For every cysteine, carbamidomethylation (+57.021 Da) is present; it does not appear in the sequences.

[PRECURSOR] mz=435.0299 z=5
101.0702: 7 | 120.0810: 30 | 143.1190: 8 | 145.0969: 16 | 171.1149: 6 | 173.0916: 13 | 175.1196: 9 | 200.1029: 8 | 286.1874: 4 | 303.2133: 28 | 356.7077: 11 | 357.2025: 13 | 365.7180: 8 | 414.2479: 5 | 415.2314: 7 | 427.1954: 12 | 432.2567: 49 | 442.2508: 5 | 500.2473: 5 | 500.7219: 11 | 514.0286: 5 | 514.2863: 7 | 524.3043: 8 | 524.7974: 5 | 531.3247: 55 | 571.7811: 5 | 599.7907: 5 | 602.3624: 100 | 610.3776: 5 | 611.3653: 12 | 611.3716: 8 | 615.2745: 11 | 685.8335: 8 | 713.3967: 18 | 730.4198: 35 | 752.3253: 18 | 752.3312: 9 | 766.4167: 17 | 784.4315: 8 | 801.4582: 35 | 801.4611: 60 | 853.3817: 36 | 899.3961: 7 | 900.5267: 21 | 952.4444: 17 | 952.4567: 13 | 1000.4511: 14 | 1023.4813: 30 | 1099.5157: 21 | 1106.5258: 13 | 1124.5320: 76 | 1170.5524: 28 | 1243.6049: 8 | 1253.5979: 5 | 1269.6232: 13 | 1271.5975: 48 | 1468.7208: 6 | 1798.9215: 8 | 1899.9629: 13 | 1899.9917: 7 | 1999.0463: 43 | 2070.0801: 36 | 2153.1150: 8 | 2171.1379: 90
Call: TAVTHDREVDFVAQAVEKR, 0.99
Modified residues: none | Chemical formula: C93H151N29O31 | Theoretical neutral mass: 2170.1131 Da | Error: +0.0 ppm | Intensity explained: 61% | Cleavages seen: 13 of 18
What each peak is:
| m/z | ion |
|---|---|
| 602.3624 | y5 |
| 1124.5320 | b10 |
| 531.3247 | y4 |
| 432.2567 | y3 |
| 1271.5975 | b11 |
| 1999.0463 | y17 |
| 2070.0801 | y18 |
| 801.4582 | y7 |
| 730.4198 | y6 |
| 120.0810 | imm F |
| 303.2133 | y2 |
| 900.5267 | y8 |
| 713.3967 | y6-NH3 |
| 145.0969 | a2 |
| 1106.5258 | b10-H2O |
| 357.2025 | y6-NH3++ |
| 173.0916 | b2 |
| 1899.9629 | y16 |
| 356.7077 | y6-H2O++ |
| 175.1196 | y1 |
| 365.7180 | y6++ |
| 1798.9215 | y15 |
| 685.8335 | b12++ |
| 524.3043 | y9++ |
| 143.1190 | internal AV-CO |
| 200.1029 | internal AQ |
| 1243.6049 | a11 |
| 784.4315 | y7-NH3 |
| 415.2314 | y3-NH3 |
| 101.0702 | imm Q |
| 171.1149 | internal AV |
| 500.2473 | internal DREV |
| 442.2508 | y8-NH3++ |
| 1253.5979 | b11-H2O |
| 414.2479 | y3-H2O |
| 286.1874 | y2-NH3 |

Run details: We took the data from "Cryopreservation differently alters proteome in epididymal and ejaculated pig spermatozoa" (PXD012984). Source organism: Sus scrofa domesticus. The sample: material: spermatozoa. enzyme=trypsin. Mass spectrometer used: TripleTOF 5600.